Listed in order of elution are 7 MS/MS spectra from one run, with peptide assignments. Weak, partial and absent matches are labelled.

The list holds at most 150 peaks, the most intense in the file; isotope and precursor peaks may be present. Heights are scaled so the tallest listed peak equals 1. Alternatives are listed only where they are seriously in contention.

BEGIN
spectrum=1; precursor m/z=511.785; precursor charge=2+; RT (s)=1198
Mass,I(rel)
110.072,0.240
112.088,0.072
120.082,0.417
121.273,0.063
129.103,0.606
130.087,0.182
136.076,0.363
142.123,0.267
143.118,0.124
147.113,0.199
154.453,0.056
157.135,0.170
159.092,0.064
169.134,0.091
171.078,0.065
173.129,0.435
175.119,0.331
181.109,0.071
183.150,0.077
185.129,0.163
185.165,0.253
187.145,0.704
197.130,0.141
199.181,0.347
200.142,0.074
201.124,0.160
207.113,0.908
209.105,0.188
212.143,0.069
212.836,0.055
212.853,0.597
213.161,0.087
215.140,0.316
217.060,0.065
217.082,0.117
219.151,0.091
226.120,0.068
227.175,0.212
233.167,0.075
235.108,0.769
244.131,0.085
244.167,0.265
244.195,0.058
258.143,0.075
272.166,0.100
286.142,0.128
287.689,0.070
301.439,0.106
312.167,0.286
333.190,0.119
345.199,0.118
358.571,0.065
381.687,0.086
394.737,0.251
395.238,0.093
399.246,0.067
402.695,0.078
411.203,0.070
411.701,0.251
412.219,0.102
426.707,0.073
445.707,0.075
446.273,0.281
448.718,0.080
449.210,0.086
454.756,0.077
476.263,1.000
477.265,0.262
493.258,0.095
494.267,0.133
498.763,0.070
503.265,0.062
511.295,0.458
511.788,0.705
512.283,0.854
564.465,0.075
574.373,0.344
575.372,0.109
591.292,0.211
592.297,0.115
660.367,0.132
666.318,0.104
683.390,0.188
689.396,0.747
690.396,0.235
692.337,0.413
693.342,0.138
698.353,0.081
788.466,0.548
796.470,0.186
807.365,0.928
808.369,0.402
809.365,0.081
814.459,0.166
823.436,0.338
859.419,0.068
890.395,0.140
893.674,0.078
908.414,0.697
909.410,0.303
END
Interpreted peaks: y1 = 175.119; y3 = 333.190; y4 = 446.273; y5 = 574.373; y5++ = 287.689; y6 = 689.396; y6++ = 345.199; y7 = 788.466; y7++ = 394.737; b2 = 235.108; b4 = 449.210; a2 = 207.113; p-NH3++ = 503.265; p++ = 511.788; imm. R-NH3 = 112.088; imm. F = 120.082; y7++ isotope = 395.238; y5 isotope = 575.372; y6 isotope = 690.396
Best hit: SFVDKISAR
Assignment confidence: very strong, 99%
Elemental formula: C45H75N13O14; Monoisotopic mass: 1021.5556 Da; Matched intensity: 27%; Order not fixed by the main ion series: S1-F2, S7-A8

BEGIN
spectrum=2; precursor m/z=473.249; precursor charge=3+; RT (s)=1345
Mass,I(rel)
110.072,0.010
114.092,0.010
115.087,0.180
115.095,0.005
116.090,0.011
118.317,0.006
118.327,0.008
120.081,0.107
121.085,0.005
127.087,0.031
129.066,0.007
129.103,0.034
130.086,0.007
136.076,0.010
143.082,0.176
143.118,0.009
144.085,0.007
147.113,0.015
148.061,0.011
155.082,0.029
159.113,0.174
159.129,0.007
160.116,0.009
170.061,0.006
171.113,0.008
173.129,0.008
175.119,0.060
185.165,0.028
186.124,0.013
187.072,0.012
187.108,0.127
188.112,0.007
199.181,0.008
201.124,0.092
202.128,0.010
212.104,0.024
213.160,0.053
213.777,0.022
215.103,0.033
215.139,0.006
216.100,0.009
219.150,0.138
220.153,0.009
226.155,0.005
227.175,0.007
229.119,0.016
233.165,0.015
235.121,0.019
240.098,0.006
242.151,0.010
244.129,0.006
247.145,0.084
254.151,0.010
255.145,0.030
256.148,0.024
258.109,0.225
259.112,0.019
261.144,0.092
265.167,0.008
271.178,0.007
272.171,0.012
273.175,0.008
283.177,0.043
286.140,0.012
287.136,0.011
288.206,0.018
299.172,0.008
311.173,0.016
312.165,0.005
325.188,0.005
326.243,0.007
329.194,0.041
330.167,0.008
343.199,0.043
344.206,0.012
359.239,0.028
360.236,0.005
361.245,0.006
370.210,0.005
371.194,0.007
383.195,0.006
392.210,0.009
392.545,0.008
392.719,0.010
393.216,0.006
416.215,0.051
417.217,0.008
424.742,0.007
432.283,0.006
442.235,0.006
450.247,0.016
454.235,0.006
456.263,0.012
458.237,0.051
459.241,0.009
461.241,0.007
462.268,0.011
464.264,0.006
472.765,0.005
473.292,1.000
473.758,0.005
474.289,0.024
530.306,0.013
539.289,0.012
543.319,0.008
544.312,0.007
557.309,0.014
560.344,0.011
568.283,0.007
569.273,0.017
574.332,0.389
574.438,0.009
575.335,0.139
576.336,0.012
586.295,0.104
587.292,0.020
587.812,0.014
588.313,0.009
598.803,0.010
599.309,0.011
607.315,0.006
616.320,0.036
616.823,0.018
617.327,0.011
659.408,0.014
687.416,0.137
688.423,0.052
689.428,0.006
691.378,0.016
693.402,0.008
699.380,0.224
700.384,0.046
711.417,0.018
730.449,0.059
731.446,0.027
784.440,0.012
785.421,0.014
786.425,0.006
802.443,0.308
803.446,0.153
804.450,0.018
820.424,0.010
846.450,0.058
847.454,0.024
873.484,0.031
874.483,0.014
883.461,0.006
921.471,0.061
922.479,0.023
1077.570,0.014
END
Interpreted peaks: y1 = 147.113; y4 = 416.215; y5 = 544.312; y6 = 691.378; y7 = 820.424; y8 = 921.471; y8++ = 461.241; y10 = 1077.570; y10++ = 539.289; y11++ = 587.812; y11+++ = 392.210; y12++ = 616.320; b2 = 187.108; b3 = 244.129; y1-H2O = 129.103; y1-NH3 = 130.086; y12-H2O++ = 607.315; a2 = 159.113; imm. F = 120.081; imm. F isotope = 121.085; a2 isotope = 160.116; b2 isotope = 188.112; y11+++ isotope = 392.545; y4 isotope = 417.217; y11++ isotope = 588.313; y12++ isotope = 616.823; y12++ 2nd isotope = 617.327; y8 isotope = 922.479
Best hit: SVGPGVTEFKPGDK
Assignment confidence: very strong, 98%
Elemental formula: C63H100N16O21; Monoisotopic mass: 1416.7249 Da; Matched intensity: 14%; Species: Danio rerio; Order not fixed by the main ion series: S1-V2, G5-V6, P11-D13

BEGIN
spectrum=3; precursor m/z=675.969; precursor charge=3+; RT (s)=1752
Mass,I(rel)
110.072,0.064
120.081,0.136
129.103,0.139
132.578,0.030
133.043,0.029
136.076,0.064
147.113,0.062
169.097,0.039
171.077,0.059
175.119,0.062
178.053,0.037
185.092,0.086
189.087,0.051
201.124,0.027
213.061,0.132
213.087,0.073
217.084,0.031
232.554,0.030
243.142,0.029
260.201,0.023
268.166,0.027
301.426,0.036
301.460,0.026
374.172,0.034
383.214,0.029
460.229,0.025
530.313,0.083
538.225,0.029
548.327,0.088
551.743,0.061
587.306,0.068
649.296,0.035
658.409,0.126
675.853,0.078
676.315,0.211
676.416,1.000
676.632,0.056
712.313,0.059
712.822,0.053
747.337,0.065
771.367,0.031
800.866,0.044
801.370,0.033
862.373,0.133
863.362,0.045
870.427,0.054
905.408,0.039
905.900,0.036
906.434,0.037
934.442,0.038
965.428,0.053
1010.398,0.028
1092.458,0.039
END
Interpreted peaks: y1 = 175.119; y3 = 383.214; y5 = 587.306; y6 = 747.337; y6++ = 374.172; y7 = 862.373; y12++ = 712.313; y16++ = 905.408; b2 = 217.084; b8 = 771.367; b9 = 870.427; a2 = 189.087; int. PAV = 268.166; imm. H = 110.072; imm. F = 120.081; imm. C(cam) = 133.043
Best hit: N(deam)TGSNKPAVFM(ox)DC(cam)GFHAR
Assignment confidence: strong, 95%
Elemental formula: C85H128N26O28S2; Monoisotopic mass: 2024.8833 Da; Matched intensity: 23%; Species: Danio rerio; Order not fixed by the main ion series: N1-T2, G3-K6, P7-A8, F10-M11, G14-F15, H16-A17

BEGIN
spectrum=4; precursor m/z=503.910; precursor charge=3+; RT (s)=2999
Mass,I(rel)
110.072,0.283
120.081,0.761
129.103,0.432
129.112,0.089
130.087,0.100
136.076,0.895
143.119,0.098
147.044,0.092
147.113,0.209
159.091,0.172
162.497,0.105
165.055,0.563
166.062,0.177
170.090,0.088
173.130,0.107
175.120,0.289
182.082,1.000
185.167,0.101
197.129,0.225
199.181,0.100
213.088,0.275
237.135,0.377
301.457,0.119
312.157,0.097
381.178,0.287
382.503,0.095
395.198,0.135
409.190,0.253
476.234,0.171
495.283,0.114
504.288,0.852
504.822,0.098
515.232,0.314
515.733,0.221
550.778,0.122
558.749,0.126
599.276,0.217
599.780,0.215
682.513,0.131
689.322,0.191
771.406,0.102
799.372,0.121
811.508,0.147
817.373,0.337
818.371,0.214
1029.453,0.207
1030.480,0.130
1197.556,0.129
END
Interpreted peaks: y1 = 182.082; b2 = 237.135; b5 = 689.322; b7 = 817.373; b7++ = 409.190; b9 = 1029.453; b9++ = 515.232; b7-H2O = 799.372; b11-H2O = 1197.556; b11-H2O++ = 599.276; int. PD = 213.088; int. PDV = 312.157; imm. H = 110.072; imm. Y = 136.076; imm. W = 159.091; b9++ isotope = 515.733; b11-H2O++ isotope = 599.780; b7 isotope = 818.371
Best hit: VHWEHGAPDVSLY
Assignment confidence: strong, 85%
Elemental formula: C70H96N18O20; Monoisotopic mass: 1508.7048 Da; Matched intensity: 47%; Species: Danio rerio; Order not fixed by the main ion series: V1-H2, W3-H5, G6-A7, P8-D9, V10-L12

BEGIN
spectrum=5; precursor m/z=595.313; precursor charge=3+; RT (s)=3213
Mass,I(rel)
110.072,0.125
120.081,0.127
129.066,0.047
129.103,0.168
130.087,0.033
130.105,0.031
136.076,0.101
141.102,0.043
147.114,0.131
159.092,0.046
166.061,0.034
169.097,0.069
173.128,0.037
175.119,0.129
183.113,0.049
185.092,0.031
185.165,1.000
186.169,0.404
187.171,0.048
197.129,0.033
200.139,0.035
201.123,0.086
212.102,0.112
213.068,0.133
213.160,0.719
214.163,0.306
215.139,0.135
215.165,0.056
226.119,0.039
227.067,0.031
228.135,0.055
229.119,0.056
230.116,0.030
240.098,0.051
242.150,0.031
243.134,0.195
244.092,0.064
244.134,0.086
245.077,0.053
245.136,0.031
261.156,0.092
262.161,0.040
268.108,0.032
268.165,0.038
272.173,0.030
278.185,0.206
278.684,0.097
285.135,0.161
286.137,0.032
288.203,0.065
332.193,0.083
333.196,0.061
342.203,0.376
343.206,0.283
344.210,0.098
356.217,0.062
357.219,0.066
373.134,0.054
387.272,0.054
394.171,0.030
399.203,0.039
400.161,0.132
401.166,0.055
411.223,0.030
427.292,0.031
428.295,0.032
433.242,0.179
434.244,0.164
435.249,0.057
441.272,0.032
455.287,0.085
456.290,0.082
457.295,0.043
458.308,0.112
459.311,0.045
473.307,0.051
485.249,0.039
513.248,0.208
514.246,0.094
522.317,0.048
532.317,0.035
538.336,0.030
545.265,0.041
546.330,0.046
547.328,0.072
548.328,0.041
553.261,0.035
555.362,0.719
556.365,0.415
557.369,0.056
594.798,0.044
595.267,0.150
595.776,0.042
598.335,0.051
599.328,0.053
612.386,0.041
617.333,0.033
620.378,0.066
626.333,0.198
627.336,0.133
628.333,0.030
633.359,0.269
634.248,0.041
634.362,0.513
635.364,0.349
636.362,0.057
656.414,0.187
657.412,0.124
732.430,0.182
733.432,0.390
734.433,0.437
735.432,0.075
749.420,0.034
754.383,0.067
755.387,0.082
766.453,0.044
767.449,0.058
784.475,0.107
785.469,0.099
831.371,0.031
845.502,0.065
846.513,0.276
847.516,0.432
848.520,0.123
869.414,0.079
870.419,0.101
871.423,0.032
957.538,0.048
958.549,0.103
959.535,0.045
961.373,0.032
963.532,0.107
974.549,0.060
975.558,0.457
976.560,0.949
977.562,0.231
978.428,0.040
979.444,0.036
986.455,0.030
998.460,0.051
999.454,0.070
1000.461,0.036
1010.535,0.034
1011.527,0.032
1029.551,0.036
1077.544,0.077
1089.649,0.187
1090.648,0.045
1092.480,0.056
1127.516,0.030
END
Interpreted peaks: y1 = 175.119; y2 = 288.203; y3 = 387.272; y4 = 458.308; y5 = 555.362; y5++ = 278.185; y6 = 656.414; y7 = 784.475; b2 = 285.135; b3 = 400.161; b4 = 513.248; b5 = 626.333; b6 = 754.383; b7 = 869.414; b8 = 998.460; y5-NH3 = 538.336; y7-H2O = 766.453; y7-NH3 = 767.449; y9-H2O = 1010.535; a4 = 485.249; a5 = 598.335; int. PAV = 268.165; int. DLI = 342.203; int. QDE = 373.134; imm. H = 110.072; imm. F = 120.081; y5++ isotope = 278.684; b2 isotope = 286.137; b3 isotope = 401.166; y4 isotope = 459.311; y5 isotope = 556.365; y5 2nd isotope = 557.369; b5 isotope = 627.336; y6 isotope = 657.412; b6 isotope = 755.387; b7 isotope = 870.419; b7 2nd isotope = 871.423
Best hit: FHDLIQDEQTPAVLR picked at isotope +2
Assignment confidence: very strong, 99%
Elemental formula: C79H124N22O25; Monoisotopic mass: 1780.9108 Da; Matched intensity: 26%; Species: Danio rerio; Order not fixed by the main ion series: F1-H2

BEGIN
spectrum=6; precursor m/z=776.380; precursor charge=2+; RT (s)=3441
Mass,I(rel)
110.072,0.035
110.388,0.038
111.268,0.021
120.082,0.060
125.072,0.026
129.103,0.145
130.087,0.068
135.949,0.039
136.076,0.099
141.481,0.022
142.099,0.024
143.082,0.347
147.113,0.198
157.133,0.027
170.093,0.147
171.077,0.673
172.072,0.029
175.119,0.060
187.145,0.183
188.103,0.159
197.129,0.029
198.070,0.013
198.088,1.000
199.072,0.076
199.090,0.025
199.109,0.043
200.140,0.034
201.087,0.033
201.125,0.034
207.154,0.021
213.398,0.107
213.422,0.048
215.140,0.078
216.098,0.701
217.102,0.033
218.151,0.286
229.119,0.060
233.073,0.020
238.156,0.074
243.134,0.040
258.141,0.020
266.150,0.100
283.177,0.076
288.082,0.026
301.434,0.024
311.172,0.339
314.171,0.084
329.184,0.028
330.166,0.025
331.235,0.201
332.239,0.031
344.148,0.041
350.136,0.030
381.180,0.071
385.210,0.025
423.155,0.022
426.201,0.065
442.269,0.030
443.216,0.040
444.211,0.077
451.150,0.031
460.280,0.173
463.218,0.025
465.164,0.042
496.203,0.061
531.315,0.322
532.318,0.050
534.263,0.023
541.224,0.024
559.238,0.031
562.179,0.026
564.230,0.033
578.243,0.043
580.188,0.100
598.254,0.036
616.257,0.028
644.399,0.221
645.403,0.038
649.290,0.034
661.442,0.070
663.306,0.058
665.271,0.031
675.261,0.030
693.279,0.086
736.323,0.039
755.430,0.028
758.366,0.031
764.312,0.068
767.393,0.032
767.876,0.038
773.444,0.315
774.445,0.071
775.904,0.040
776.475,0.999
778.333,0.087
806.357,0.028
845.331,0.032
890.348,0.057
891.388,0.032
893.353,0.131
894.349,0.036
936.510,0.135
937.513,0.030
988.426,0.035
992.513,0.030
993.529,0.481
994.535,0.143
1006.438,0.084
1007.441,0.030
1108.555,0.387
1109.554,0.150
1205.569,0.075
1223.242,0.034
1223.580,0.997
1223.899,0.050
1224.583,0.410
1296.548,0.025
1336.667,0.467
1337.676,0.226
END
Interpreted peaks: y1 = 147.113; y2 = 218.151; y3 = 331.235; y4 = 460.280; y5 = 531.315; y6 = 644.399; y7 = 773.444; y8 = 936.510; y9 = 993.529; y10 = 1108.555; y11 = 1223.580; y12 = 1336.667; b2 = 216.098; b3 = 329.184; b4 = 444.211; b5 = 559.238; b6 = 616.257; y1-H2O = 129.103; y1-NH3 = 130.087; y2-H2O = 200.140; y2-NH3 = 201.125; y4-H2O = 442.269; y7-H2O = 755.430; y11-H2O = 1205.569; b2-H2O = 198.088; b3-H2O = 311.172; b4-H2O = 426.201; b5-H2O = 541.224; b6-H2O = 598.254; b8-H2O = 890.348; a2 = 188.103; p-NH3++ = 767.876; int. TI-CO = 187.145; int. TI-H2O = 197.129; int. AE = 201.087; int. TI = 215.140; int. ID = 229.119; int. EI = 243.134; int. DDG = 288.082; int. EIA = 314.171; int. TID = 330.166; int. IDD = 344.148; int. GYE = 350.136; int. AEIA = 385.210; int. EIAE = 443.216; int. DDGY = 451.150; int. GYEI = 463.218; int. DGYE = 465.164; imm. Y = 136.076; b2-H2O isotope = 199.090; b2 isotope = 217.102; y3 isotope = 332.239; y5 isotope = 532.318; y6 isotope = 645.403; y7 isotope = 774.445; y8 isotope = 937.513; y9 isotope = 994.535; y10 isotope = 1109.554; y11 isotope = 1224.583; y12 isotope = 1337.676
Best hit: (cam)-GTIDDGYEIAEIAK
Assignment confidence: weak, 55%

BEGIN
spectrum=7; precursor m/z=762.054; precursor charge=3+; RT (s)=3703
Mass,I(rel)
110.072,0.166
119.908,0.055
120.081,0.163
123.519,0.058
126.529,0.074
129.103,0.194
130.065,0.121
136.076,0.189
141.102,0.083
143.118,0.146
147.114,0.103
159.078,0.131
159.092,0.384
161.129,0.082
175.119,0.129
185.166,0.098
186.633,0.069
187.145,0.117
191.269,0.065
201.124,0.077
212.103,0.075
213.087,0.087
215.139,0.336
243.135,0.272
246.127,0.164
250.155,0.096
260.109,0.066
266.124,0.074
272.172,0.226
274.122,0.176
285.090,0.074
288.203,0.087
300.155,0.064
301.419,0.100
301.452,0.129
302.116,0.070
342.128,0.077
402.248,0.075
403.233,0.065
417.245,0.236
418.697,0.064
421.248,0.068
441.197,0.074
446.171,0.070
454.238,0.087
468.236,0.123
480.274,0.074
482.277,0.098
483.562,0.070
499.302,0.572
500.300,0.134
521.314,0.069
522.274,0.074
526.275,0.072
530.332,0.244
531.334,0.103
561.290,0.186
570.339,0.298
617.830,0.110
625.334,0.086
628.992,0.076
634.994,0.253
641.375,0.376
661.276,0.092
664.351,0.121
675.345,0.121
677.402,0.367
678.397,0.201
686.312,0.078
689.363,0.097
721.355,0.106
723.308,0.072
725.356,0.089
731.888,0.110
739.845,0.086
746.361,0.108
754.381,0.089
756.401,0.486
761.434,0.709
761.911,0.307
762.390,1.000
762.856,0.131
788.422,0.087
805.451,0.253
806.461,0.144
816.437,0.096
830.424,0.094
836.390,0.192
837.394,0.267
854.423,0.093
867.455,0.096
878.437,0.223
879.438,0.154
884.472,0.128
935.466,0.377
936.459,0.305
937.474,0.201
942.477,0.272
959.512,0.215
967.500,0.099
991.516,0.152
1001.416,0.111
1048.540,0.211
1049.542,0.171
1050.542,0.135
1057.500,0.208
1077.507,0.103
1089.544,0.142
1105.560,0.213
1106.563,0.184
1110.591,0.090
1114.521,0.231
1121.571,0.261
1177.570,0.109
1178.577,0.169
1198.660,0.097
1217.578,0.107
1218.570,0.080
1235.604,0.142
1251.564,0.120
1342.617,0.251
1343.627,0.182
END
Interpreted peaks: y1 = 147.114; y10 = 1178.577; y11 = 1235.604; b7 = 805.451; b11++ = 617.830; b12++ = 675.345; b13++ = 731.888; y1-H2O = 129.103; y4-NH3++ = 215.139; y11-H2O = 1217.578; b7-NH3 = 788.422; imm. Y = 136.076; b7 isotope = 806.461
Best hit: SYLTNLLKDGEDLMDESVLK picked at isotope +1
Assignment confidence: weak, 40%

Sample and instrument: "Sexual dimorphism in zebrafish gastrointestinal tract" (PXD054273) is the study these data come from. Sample: Danio rerio. Label-free proteomics of the zebrafish gastrointestinal tract to identify proteins underlying sexual dimorphism in digestion, absorption and drug metabolism. Peptides were produced with trypsin as the protease. These are HCD spectra acquired on Q Exactive HF.